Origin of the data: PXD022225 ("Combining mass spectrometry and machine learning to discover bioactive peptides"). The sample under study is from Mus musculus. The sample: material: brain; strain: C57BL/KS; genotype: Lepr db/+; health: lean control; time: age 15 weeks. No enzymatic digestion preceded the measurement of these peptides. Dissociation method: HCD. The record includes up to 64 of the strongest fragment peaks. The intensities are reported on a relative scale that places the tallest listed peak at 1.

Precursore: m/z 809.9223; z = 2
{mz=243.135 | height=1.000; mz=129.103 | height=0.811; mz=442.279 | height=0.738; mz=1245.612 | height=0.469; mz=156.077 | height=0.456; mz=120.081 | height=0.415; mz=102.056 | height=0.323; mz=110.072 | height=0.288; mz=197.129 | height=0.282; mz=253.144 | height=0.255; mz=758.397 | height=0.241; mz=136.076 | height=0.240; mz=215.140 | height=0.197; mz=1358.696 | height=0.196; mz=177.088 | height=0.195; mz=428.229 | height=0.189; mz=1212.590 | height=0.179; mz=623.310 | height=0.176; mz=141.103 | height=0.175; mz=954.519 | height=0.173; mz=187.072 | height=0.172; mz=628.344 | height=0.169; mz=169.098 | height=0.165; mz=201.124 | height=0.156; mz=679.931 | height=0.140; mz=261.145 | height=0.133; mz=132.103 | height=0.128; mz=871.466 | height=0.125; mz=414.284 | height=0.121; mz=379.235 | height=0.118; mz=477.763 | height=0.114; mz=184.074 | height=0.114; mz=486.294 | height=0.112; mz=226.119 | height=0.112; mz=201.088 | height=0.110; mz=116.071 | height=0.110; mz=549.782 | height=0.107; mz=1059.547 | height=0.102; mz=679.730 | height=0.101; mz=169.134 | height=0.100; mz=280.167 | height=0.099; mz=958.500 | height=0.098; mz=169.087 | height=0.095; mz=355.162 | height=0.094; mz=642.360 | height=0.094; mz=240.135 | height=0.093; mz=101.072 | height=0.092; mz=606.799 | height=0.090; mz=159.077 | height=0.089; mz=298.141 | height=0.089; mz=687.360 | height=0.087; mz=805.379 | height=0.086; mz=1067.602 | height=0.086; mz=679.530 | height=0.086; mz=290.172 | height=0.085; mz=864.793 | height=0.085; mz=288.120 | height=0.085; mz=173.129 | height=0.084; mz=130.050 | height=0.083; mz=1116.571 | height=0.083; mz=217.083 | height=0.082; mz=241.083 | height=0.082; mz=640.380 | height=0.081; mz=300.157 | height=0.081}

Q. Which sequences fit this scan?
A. RTALPTSGSSTGELEL
ID confidence: 99%

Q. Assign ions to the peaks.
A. 102.06 -> imm(E), 132.10 -> y1, 243.14 -> y2-18, 261.15 -> y2, 288.12 -> int TGE, 300.16 -> int GEL, 414.28 -> a4, 442.28 -> b4, 549.78 -> b12-18^2, 623.31 -> b13^2, 640.38 -> b6, 871.47 -> b9, 958.50 -> b10, 1059.55 -> b11, 1116.57 -> b12, 1245.61 -> b13, 1358.70 -> b14

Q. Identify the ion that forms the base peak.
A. The ion at m/z 243.135 is y2-18, corresponding to the last 2 residues (EL), charge 1+ after loss of water.